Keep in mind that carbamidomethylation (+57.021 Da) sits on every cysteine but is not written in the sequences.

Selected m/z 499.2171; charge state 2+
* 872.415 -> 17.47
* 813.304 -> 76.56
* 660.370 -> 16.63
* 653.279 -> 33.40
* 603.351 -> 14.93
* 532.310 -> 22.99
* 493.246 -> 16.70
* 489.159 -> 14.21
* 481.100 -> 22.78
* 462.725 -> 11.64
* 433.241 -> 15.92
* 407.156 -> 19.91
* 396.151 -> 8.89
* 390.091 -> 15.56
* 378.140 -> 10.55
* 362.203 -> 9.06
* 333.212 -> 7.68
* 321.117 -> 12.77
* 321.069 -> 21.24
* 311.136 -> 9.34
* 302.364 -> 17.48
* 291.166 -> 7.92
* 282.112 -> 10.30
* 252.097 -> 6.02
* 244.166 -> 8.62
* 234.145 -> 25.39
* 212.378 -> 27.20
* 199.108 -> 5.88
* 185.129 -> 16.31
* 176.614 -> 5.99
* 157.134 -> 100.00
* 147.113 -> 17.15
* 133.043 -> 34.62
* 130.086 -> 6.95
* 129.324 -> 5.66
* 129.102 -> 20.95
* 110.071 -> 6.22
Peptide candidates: {"ALCCCVSK": "high"}
Modifications: only the fixed ones
Molecular formula: C38H68N12O13S3
Intensity explained: 60%
Bond coverage: 6 of 7
Measured neutral mass: 996.420 Da
Order not fixed by the main ion series: A1-L2
What each peak is:
* 872.415 -> 17.47 "?"
* 813.304 -> 76.56 "y6"
* 660.370 -> 16.63 "?"
* 653.279 -> 33.40 "y5"
* 603.351 -> 14.93 "?"
* 532.310 -> 22.99 "?"
* 493.246 -> 16.70 "y4"
* 489.159 -> 14.21 "?"
* 481.100 -> 22.78 "internal CCC"
* 462.725 -> 11.64 "?"
* 433.241 -> 15.92 "?"
* 407.156 -> 19.91 "y6 2+"
* 396.151 -> 8.89 "?"
* 390.091 -> 15.56 "?"
* 378.140 -> 10.55 "?"
* 362.203 -> 9.06 "?"
* 333.212 -> 7.68 "y3"
* 321.117 -> 12.77 "?"
* 321.069 -> 21.24 "internal CC"
* 311.136 -> 9.34 "?"
* 302.364 -> 17.48 "?"
* 291.166 -> 7.92 "?"
* 282.112 -> 10.30 "?"
* 252.097 -> 6.02 "?"
* 244.166 -> 8.62 "?"
* 234.145 -> 25.39 "y2"
* 212.378 -> 27.20 "?"
* 199.108 -> 5.88 "?"
* 185.129 -> 16.31 "b2"
* 176.614 -> 5.99 "?"
* 157.134 -> 100.00 "a2"
* 147.113 -> 17.15 "y1"
* 133.043 -> 34.62 "C(cam) immonium"
* 130.086 -> 6.95 "y1-NH3"
* 129.324 -> 5.66 "?"
* 129.102 -> 20.95 "y1-H2O"
* 110.071 -> 6.22 "?"

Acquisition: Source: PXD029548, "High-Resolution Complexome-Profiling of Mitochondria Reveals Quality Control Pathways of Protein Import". The origin of the sample is Saccharomyces cerevisiae. Conditions of this sample: material: isolated mitochondria; extract: digitonin-solubilised protein complexes, blue native gel slice; fraction: gel slice 113. The proteins had been digested by trypsin. What were the spectra measured on? Orbitrap Exploris 480.